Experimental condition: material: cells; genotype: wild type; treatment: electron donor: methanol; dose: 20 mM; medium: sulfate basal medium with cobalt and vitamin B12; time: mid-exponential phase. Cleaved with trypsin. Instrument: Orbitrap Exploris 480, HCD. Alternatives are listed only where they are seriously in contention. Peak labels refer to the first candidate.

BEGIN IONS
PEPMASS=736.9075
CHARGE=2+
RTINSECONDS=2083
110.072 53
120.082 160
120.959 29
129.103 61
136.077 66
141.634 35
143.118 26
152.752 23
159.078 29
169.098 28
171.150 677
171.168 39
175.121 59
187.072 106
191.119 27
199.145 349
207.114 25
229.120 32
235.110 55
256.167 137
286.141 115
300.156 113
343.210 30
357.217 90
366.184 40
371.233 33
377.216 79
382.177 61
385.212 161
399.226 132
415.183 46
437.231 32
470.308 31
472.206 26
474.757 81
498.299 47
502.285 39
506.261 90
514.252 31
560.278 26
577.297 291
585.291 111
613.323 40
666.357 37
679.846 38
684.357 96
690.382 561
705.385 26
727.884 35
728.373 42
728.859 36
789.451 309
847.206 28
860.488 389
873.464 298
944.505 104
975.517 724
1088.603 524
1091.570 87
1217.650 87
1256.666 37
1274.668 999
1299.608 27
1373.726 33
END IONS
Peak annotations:
y1 175.12
y3 377.22
y4 506.26
y5 577.30
y6 690.38
y7 789.45
y8 860.49
y9 975.52
y10 1088.60
y11 1217.65
y12 1274.67
y13 1373.73
b2 199.15
b3 256.17
b4 385.21
b5 498.30
b6 613.32
b7 684.36
y12-H2O 1256.67
a2 171.15
a4 357.22
GE-CO internal 159.08
GE internal 187.07
LD internal 229.12
VGE internal 286.14
GEL internal 300.16
VGEL internal 399.23
GELD internal 415.18
Match: VVGELDAVLAETTR, very high, 99%
Molecular formula: C63H109N17O23
Calculated monoisotopic mass: 1471.7882 Da
Share of listed intensity explained: 77%
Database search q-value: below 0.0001
Precursor neutral mass: 1471.800 Da
Order not fixed by the main ion series: none